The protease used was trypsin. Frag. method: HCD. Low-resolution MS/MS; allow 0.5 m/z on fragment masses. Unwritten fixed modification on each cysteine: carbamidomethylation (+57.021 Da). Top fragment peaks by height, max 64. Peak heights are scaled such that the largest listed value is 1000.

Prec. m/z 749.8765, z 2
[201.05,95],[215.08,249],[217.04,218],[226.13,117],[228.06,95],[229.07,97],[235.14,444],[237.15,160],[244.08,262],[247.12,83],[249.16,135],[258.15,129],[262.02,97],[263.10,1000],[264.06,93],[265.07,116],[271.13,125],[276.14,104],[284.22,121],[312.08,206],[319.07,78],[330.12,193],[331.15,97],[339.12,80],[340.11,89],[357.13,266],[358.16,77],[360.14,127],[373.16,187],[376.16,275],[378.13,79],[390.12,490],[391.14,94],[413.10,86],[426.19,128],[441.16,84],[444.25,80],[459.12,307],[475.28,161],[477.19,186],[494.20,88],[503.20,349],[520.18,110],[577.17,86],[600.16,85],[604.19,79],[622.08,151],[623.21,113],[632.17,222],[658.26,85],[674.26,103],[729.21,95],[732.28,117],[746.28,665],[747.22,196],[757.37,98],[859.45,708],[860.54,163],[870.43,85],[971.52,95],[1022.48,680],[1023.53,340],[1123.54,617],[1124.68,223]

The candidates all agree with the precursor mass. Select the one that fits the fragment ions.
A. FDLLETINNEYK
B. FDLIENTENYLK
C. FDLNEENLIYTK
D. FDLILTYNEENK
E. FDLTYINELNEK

Select E (FDLTYINELNEK). Matched b and y ions per candidate: 5 for A, 5 for B, 4 for C, 4 for D and 11 for E.

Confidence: 0.99
Annotation: {"b2": 263.10, "y7": 859.45, "y8": 1022.48, "y6": 746.28, "y9": 1123.54, "y3": 390.12, "a2": 235.14, "y4": 503.20, "y8+i": 1023.53, "b4-H2O": 459.12, "b3": 376.16, "y9+i": 1124.68, "y5": 632.17, "y6+i": 747.22, "y3-NH3": 373.16, "b4": 477.19, "y7+i": 860.54, "y2-H2O": 258.15, "y2": 276.14, "y3+i": 391.14}